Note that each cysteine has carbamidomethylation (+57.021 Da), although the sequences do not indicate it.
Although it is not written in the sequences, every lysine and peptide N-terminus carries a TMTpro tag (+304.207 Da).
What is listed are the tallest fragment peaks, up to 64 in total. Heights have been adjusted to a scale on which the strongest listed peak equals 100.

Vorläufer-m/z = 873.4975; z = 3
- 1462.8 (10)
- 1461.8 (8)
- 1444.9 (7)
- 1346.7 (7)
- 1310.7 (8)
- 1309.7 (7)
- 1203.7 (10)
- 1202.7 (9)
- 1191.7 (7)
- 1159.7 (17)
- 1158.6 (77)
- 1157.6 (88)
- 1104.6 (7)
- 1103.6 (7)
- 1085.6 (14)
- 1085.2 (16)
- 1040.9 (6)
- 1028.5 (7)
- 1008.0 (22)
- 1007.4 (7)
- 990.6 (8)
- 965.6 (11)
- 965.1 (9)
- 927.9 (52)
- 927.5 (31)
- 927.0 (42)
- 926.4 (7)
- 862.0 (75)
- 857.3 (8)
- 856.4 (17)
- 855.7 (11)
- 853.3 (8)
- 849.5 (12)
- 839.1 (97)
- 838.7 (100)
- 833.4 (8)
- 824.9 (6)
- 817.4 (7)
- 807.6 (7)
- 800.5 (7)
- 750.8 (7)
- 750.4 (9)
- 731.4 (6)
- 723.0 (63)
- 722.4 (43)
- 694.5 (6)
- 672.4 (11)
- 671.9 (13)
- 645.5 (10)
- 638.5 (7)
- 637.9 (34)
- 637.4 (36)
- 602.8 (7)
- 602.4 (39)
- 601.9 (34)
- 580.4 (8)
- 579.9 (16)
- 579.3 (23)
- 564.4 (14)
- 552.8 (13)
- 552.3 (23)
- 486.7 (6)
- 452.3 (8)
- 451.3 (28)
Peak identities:
* 451.3 = y1
* 564.4 = y2
* 856.4 = y4
* 1157.6 = y7
* 579.3 = y7^2
* 1008.0 = y16^2
* 990.6 = b6
* 1103.6 = b7
* 552.3 = b7^2
* 1202.7 = b8
* 601.9 = b8^2
* 637.4 = b9^2
* 1461.8 = b11
* 731.4 = b11^2
* 1085.6 = b7-H2O
* 671.9 = b10-H2O^2
* 722.4 = b11-H2O^2
* 849.5 = a5
* 452.3 = y1 iso1
* 857.3 = y4 iso1
* 1158.6 = y7 iso1
Likeliest peptide: LWDGTLLVASTPGFYEIK (prob. 90%)
Elemental formula: C112[13C]14H194N22[15N]4O33; Calculated mass: 2617.4653 Da; Precursor mass error: +2.1 ppm; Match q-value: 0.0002

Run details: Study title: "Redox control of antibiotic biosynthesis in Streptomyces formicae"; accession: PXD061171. Material from Streptomyces formicae was analysed. Experimental condition: material: whole-cell biomass; medium: SFM agar; time: 5 days growth. Protein cleavage by trypsin. Instrument: Orbitrap Eclipse (fragmentation by CID). Fragment tolerance: 0.5 m/z.